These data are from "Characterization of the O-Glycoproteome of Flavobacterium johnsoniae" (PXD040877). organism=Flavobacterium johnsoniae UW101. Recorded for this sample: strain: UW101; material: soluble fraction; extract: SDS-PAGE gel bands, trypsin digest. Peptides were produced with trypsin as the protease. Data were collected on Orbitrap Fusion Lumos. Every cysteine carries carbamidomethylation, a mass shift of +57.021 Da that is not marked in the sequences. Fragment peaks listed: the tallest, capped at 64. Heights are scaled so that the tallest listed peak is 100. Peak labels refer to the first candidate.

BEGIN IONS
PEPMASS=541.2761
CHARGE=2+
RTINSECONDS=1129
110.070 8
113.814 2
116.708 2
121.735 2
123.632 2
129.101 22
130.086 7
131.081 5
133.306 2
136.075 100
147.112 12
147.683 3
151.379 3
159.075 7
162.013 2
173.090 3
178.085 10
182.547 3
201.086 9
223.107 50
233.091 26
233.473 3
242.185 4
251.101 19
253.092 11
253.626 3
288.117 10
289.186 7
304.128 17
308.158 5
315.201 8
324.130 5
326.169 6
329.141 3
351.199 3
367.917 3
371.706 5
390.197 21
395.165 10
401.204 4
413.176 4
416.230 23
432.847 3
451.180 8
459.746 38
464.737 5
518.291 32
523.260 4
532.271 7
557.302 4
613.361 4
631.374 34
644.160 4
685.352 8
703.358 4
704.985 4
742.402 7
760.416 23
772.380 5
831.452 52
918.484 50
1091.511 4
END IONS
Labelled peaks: y1 147.112 | y3 390.197 | y4 518.291 | y5 631.374 | y6 760.416 | y7 831.452 | y7^2 416.230 | y8 918.484 | y8^2 459.746 | b2 251.101 | b4 451.180 | y1-H2O 129.101 | y1-NH3 130.086 | y5-H2O 613.361 | y6-H2O 742.402 | y6-H2O^2 371.706 | b2-H2O 233.091 | b3-H2O 304.128 | a2 223.107 | prec-H2O^2 532.271 | internal SA-CO 131.081 | internal SA 159.075 | internal AE-CO 173.090 | internal AE 201.086 | internal IK 242.185 | internal SAE 288.117 | internal SAEI 401.204 | Y immonium 136.075
Peptide matches: {"YSAEIKNEK": 0.99}
Modified residues: none
Elemental formula: C47H76N12O17
Theoretical neutral mass: 1080.5451 Da
Matched intensity: 79%
Protein match: DegT/DnrJ/EryC1/StrS aminotransferase (Fjoh_2237, A5FHR1)
Position in protein: 264-272
Protein's organism: Flavobacterium johnsoniae
Order taken from the database: N7-E8